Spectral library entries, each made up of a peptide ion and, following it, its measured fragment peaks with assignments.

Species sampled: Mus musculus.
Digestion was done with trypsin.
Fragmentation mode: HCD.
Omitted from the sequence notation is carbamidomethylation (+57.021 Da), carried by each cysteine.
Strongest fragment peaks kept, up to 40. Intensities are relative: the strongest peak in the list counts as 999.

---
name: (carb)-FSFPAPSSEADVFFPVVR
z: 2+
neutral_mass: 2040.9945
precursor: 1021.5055
mass: [113.418,120.081,141.102,154.123,163.086,169.097,171.149,175.119,191.082,199.144,226.071,226.082,235.108,260.102,278.113,307.238,323.235,324.265,341.243,401.166,407.171,425.182,460.354,470.308,472.204,494.359,587.231,617.377,725.373,764.446,809.412,863.513,978.539,1049.576,1265.647,1352.683,1417.675,1449.735,1520.772,1617.825]
intensity: [85,946,87,261,115,228,354,98,297,89,83,126,211,594,358,665,79,111,503,80,271,150,232,627,96,142,106,369,295,461,90,487,340,322,149,102,83,976,135,999]
ion: [null,"immonium F","internal-PA-CO",null,"a1","internal-PA","internal-VV-CO","y1","b1","internal-VV",null,null,"internal-SF","b2-H2O","b2",null,null,null,null,"internal-PSSE","b3-H2O","b3",null,"y4","internal-PSSEA",null,"internal-PSSEAD","y5","y13++","y6","y15++","y7","y8","y9","y11","y12",null,"y13","y14","y15"]
Confidence in the match: 85%

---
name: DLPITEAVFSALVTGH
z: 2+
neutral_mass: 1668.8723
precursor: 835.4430
mass: [110.072,133.086,154.123,156.077,158.081,171.149,183.149,201.123,211.144,213.098,225.297,229.119,231.098,293.223,294.181,302.134,307.238,312.191,314.146,325.212,326.171,339.228,341.244,413.213,423.224,441.233,478.328,494.359,495.356,512.272,526.299,597.335,611.340,648.469,684.367,831.436,930.504,1001.539,1130.584,1231.631]
intensity: [143,188,253,407,193,366,999,413,477,353,121,225,112,189,228,230,359,304,515,135,369,132,145,291,126,219,153,105,125,270,184,154,122,161,274,403,266,236,194,467]
ion: ["immonium H",null,null,"y1",null,null,"internal-LP-CO","a2","internal-LP","y2",null,"b2","internal-TE",null,"internal-PIT-H2O","internal-TEA",null,"internal-PIT","y3",null,"b3",null,null,"y4",null,"internal-PITE",null,null,null,"internal-PITEA","y5","y6","internal-PITEAV",null,"y7","y8","y9","y10","y11","y12"]
Confidence in the match: 99%

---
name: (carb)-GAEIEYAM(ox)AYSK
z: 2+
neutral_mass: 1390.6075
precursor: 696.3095
mass: [101.035,102.055,129.066,129.102,136.076,147.113,172.072,197.129,201.087,225.504,227.103,234.145,258.108,301.114,367.132,397.209,412.153,414.198,428.285,462.208,468.245,488.236,493.177,543.245,551.283,615.281,622.319,686.318,687.353,785.383,834.375,849.380,896.417,914.425,921.484,922.494,929.522,978.423,1027.512,1091.502]
intensity: [304,114,260,201,353,105,742,83,267,245,85,234,340,999,101,232,113,280,79,337,105,82,82,201,81,96,99,125,92,284,89,115,195,376,85,86,340,328,90,97]
ion: ["b1","immonium E",null,"y1-H2O","immonium Y","y1","b2",null,"internal-AE",null,null,"y2",null,"b3",null,"y3",null,"b4",null,null,"y4",null,null,"b5","y5-CH4SO","y5","y6-CH4SO","y6",null,"y7-CH4SO",null,"y7",null,"y8-CH4SO",null,null,null,"y8","y9-CH4SO","y9"]
Confidence in the match: 90%

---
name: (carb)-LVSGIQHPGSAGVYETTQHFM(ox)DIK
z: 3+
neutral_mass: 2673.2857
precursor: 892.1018
mass: [110.072,129.102,130.086,136.076,147.113,157.097,185.165,213.160,235.119,256.165,260.197,382.209,400.220,513.302,523.264,622.328,669.328,742.390,778.419,806.388,870.448,916.941,917.436,948.942,991.497,1008.469,1035.493,1072.547,1090.561,1136.535,1147.585,1178.071,1178.564,1201.574,1246.655,1260.104,1265.590,1364.648,1428.639,1429.652]
intensity: [267,792,91,285,312,999,97,104,180,484,749,368,105,78,184,171,102,167,177,249,73,73,111,172,80,71,206,184,79,185,206,70,201,112,201,81,191,102,73,84]
ion: ["immonium H","a1","y1-NH3","immonium Y","y1","b1",null,null,"internal-HP","b2","y2","b4-H2O","b4","b5",null,null,"y5","y6-CH4SO","b7","y6","y7-CH4SO","y17-CH4SO++","y17-CH4SO++ isotope","y17++",null,"y18-H2O++","y8","b11-H2O","b11","y9","b12",null,null,null,"b13",null,"y10","y11-CH4SO","y11","y11 isotope"]
Confidence in the match: 90%

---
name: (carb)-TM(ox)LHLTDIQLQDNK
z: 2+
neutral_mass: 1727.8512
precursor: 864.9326
mass: [110.072,129.102,136.076,147.113,181.097,199.108,204.134,251.150,261.156,274.086,292.096,317.218,344.160,350.135,362.171,376.182,432.246,433.208,478.244,502.229,503.282,530.225,542.239,548.235,617.327,633.325,643.308,661.317,662.846,666.346,718.337,767.393,777.378,846.435,871.395,973.495,1074.536,1112.540,1187.622,1324.688]
intensity: [227,223,148,174,58,132,134,61,215,65,75,224,132,193,199,124,394,196,60,167,264,179,144,999,70,261,68,362,137,261,131,70,58,192,148,59,232,65,213,130]
ion: ["immonium H","y1-H2O",null,"y1",null,null,null,null,"y2","b2-H2O","b2",null,null,null,null,"y3",null,null,"y8-H2O++",null,null,null,"b4",null,"y5",null,null,null,"y11++",null,null,null,null,null,"b7","y8","y9","b9","y10","y11"]
Confidence in the match: 85%